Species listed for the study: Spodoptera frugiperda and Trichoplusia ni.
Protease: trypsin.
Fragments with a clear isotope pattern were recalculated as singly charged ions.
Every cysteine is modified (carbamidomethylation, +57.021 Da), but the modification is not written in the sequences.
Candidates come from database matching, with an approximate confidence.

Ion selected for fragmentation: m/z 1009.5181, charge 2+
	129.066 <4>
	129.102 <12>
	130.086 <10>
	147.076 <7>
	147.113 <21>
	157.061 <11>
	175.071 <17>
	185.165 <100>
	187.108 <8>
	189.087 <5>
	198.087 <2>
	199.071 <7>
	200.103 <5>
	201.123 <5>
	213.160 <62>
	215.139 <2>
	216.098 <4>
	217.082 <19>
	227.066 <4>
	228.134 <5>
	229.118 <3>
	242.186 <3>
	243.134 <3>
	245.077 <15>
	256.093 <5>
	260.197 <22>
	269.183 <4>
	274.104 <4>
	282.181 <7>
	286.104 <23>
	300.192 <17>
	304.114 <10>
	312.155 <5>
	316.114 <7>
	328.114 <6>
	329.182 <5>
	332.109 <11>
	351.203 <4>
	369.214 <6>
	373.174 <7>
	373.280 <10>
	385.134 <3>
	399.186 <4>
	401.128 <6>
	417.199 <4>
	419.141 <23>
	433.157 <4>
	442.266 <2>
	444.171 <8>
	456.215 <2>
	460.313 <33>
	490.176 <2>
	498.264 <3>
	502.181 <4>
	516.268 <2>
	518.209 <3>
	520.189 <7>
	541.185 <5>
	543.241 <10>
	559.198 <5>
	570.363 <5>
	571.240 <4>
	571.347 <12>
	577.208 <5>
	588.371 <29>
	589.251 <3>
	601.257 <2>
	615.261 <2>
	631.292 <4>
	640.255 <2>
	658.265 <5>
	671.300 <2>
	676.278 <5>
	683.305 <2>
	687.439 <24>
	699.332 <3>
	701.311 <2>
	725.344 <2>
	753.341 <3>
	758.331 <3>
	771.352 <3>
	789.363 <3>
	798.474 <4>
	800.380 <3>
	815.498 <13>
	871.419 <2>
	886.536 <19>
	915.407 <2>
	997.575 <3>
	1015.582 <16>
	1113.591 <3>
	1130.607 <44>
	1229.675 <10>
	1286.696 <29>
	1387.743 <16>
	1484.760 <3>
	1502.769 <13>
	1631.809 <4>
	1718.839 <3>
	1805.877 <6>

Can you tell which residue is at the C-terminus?
Lysine, K.

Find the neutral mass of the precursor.
Subtract 1.00728 from the m/z and multiply the result by 2: 2017.022 Da.

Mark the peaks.
129.102,y1-H2O
130.086,y1-NH3
147.076,int(SS-CO)
147.113,y1
157.061,int(SS-H2O)
175.071,int(SS)
185.165,a2
187.108,int(VS)
189.087,int(SE-CO)
198.087,int(QS-H2O)
199.071,int(SE-H2O)
200.103,int(AQ)
201.123,int(SL)
213.160,b2
216.098,int(QS)
217.082,int(SE)
227.066,int(ED-H2O)
228.134,int(QV)
242.186,y2-H2O
245.077,int(ED)
256.093,int(DTG-H2O)
260.197,y2
274.104,int(DTG)
282.181,b3-H2O
286.104,int(SSE-H2O)
300.192,b3
304.114,int(SSE)
316.114,int(DEA)
329.182,int(QSL)
332.109,int(SED)
369.214,b4-H2O
373.174,int(DTGV)
373.280,y3
419.141,int(SSED)
433.157,int(SEDT)
442.266,int(QSLL)
444.171,int(DEAQ)
460.313,y4
516.268,b5
570.363,y5-H2O
571.347,y5-NH3
588.371,y5
631.292,b6
687.439,y6
771.352,b8-H2O
789.363,b8
798.474,y7-NH3
815.498,y7
886.536,y8
997.575,y9-H2O
1015.582,y9
1130.607,y10
1229.675,y11
1286.696,y12
1387.743,y13
1484.760,y14-H2O
1502.769,y14
1631.809,y15
1718.839,y16
1805.877,y17

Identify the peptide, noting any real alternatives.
{"LVSSEDTGVDEAQVQSLLK": "99%"}

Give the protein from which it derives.
Spectrin beta chain, non-erythrocytic 2 (LOC118267743, A0A9R0DMT1, Spodoptera frugiperda), residues 763 to 781 (shared; other genes: 2).